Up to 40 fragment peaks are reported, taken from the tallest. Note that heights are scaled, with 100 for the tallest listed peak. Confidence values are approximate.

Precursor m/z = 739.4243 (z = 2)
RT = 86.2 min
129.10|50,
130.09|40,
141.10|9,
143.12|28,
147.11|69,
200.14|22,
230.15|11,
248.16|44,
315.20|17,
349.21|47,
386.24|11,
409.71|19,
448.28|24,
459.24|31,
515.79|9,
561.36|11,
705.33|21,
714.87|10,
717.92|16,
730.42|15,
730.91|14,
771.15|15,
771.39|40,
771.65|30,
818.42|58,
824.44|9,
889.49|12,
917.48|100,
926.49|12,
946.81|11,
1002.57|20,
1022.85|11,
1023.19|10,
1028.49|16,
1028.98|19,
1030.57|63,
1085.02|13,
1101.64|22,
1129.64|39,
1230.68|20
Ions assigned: no ion series assigned
Matches: unknown

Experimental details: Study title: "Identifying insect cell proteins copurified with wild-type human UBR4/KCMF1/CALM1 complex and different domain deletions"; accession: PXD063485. Organism(s): Trichoplusia ni. The peptides result from digestion with trypsin. Spectra were acquired by HCD fragmentation; the instrument was Orbitrap Exploris 480.